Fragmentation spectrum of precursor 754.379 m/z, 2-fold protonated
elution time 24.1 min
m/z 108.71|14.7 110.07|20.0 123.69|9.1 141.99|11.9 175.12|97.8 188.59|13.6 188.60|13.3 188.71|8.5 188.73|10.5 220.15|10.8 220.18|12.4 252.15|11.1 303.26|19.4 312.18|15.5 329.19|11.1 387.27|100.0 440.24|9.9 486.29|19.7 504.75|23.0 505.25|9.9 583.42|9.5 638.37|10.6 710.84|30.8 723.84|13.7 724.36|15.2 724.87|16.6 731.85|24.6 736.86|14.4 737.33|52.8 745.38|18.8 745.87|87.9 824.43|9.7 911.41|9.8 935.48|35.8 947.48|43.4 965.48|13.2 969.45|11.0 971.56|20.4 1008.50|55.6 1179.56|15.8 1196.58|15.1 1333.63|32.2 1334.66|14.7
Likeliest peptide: GSR[Dimethyl]GNPSGGGNVQHR (85%); alternatively something unlisted (15%)
PTMs: dimethylation on R3; Molecular formula: C59H98N26O21; Backbone bonds with an ion: 7 of 14; Protein's organism: Homo sapiens; Precursor neutral mass: 1506.743 Da; Order not shown by the fragments: G1-R3, G4-N5, P6-S7, G8-N11
Peak labels: y1 at 175.12 | parent-NH3^2 at 745.87 | y10 at 1008.50 | b14 at 1333.63 | y10^2 at 504.75 | imm(H) at 110.07 | parent-H2O^2 at 745.38 | y12 at 1179.56 | y2 at 312.18 | b13 at 1196.58 | b3 at 329.19 | b11 at 969.45 | y3 at 440.24 | y8 at 824.43

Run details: Taxonomy: Homo sapiens. Conditions of this sample: strain: U2OS; material: cells (histone gel bands from total extract). Protease for the digest: trypsin. Acquired on Q Exactive HF with HCD.